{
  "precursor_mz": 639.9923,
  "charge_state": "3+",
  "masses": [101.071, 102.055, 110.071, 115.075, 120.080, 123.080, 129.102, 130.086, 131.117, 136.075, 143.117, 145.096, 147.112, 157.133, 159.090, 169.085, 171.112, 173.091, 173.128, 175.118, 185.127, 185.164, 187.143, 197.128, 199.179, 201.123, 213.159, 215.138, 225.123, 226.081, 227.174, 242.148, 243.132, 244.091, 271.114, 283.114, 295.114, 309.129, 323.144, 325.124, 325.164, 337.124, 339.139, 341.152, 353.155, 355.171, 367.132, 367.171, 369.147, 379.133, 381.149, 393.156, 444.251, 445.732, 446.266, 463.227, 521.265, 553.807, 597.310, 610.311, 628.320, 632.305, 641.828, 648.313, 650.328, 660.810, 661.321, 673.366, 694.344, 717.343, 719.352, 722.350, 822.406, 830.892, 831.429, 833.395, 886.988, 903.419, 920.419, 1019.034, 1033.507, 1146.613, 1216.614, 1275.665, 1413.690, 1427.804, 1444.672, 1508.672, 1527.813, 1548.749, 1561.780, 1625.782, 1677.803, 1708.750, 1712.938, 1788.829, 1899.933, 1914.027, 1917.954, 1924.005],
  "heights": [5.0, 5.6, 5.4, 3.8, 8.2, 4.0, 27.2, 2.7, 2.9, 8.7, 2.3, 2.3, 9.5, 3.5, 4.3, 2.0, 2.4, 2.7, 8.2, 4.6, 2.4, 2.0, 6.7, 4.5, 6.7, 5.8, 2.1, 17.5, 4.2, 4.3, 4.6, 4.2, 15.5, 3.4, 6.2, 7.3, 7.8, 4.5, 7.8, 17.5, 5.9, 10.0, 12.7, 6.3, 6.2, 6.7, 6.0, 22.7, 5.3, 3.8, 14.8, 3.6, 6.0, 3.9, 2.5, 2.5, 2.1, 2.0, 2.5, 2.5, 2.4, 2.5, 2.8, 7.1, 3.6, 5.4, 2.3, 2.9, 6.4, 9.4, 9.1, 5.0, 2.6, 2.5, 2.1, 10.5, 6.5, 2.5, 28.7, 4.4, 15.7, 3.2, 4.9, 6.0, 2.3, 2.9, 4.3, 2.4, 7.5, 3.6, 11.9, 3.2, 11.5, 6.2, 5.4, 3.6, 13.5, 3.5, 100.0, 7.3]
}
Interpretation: (+42.01)-SNIKIFSGSSHQDLSQK - good
Formula: C82H132N24O29 | Monoisotopic mass: 1916.9592 Da | Error: -2.2 ppm | Cleavages seen: 7 of 16 | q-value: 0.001 | Protein match: Ribose-phosphate pyrophosphokinase 1 (Prps1l3, G3UXL2) | Protein positions: 2-18 | Measured neutral mass: 1916.955 Da | Order not fixed by the main ion series: S1-N2, F6-D13, L14-S15
Peak assignments: y1 (147.11), y12^2 (660.81), y13^2 (717.34), y14 (1561.78), y14^3 (521.27), b2 (244.09), b13^2 (722.35), b15^2 (822.41), y1-H2O (129.10), y1-NH3 (130.09), y3-NH3^2 (173.09), y8-NH3^2 (463.23), b2-H2O (226.08), b15-H2O (1625.78), a1 (102.06), p (1917.95), imm. Q (101.07), imm. H (110.07), imm. F (120.08)

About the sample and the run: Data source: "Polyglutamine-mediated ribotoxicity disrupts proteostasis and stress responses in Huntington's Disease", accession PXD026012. Species in the dataset: Homo sapiens and Mus musculus. The sample: method: HCD, Orbitrap MS/MS peak list (MaxQuant). The sample was digested using trypsin. Fragments with a clear isotope pattern were recalculated as singly charged ions.